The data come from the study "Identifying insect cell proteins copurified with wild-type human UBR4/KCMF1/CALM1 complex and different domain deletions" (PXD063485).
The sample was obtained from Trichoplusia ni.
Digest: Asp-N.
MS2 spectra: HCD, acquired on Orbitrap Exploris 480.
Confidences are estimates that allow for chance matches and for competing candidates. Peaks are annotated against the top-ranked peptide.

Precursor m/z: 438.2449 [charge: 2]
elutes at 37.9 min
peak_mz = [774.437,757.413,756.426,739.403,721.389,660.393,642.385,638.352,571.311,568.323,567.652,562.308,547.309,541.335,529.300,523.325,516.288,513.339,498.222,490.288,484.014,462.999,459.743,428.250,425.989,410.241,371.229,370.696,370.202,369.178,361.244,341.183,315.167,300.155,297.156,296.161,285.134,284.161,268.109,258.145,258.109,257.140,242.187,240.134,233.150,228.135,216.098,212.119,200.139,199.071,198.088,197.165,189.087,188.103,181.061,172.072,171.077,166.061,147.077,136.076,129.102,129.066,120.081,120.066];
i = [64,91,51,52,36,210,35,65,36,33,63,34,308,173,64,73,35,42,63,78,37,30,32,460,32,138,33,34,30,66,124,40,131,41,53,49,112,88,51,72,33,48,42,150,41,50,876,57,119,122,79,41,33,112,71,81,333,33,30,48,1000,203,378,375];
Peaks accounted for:
y(1) +T 120.066
y(2) +L 233.150
y(3) +K 361.244
y(4) +E 490.288
y(5) +G 547.309
y(6) +L 660.393
y(7) +N 774.437
b(2) +TN 216.098
b(7) 756.426
y(5)-H2O 529.300
y(6)-H2O 642.385
y(7)-NH3 757.413
b(2)-H2O 198.088
b(2)-NH3 199.071
b(4)-NH3 369.178
b(5)-NH3 498.222
b(7)-NH3 739.403
b(7)-NH3^2+ 370.202
a(2) 188.103
int(GEK-H2O) 297.156
int(LGE) 300.155
int(GEK) 315.167
int(EKL) 371.229
int(LGEK) 428.250
Hits:
#1 TNLGEKLT (very high, 99%)
PTMs: none
Chemical formula: C37H66N10O14
Mass error: -0.9 ppm
Protein match: Calmodulin isoform X1 (LOC113505800, A0A7E5WVW2)
Location: 115-122
Protein's organism: Trichoplusia ni
Measured neutral mass: 874.475 Da